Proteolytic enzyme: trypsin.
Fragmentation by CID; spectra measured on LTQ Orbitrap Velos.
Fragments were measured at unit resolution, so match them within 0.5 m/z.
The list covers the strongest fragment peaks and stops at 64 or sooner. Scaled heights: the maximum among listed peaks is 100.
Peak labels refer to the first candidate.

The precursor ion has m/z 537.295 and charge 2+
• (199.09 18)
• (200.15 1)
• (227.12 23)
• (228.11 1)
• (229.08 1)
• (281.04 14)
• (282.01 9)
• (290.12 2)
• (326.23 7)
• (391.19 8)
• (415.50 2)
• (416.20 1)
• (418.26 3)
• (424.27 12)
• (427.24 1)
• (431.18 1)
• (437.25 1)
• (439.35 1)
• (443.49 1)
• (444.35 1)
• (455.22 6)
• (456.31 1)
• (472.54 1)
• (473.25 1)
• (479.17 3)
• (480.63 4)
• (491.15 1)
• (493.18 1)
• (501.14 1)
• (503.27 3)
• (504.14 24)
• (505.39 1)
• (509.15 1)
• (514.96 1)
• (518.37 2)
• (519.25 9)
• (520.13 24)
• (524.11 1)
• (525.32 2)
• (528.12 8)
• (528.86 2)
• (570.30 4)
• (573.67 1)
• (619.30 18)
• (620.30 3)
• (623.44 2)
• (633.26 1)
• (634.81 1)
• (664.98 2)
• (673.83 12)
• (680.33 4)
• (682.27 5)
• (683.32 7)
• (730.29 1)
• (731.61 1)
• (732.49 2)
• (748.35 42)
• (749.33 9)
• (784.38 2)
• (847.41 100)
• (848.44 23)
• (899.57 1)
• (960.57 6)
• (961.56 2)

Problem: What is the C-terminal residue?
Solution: Arginine (R)

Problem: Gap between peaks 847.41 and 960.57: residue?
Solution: Measured gap 113.16 versus residue mass 113.08: a match to leucine or isoleucine (L/I).

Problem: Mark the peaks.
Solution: y3+ = 391.19; y4+ = 504.14; y5+ = 619.30; y6+ = 748.35; y7+ = 847.41; y7++ = 424.27; y8+ = 960.57; y8++ = 480.63; b2+ = 227.12; b3+ = 326.23; b4+ = 455.22; b5+ = 570.30; b6+ = 683.32; a2+ = 199.09; parent-H2O++ = 528.12; b4+ iso1 = 456.31; y5+ iso1 = 620.30; y6+ iso1 = 749.33; y7+ iso1 = 848.44; y8+ iso1 = 961.56

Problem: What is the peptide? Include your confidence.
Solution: ILVEDITDR
ID confidence: confident, 99%
Other possibilities: n/a

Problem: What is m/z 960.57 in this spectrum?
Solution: The annotation at m/z 960.57 is y8+, which stands for the last 8 residues (LVEDITDR), charge 1+.

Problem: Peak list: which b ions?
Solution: b2, b3, b4, b5 and b6.

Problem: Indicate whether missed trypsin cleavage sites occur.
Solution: It has none.

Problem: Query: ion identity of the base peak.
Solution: mz=847.41; ion=y7+; description=the last 7 residues (VEDITDR), charge 1+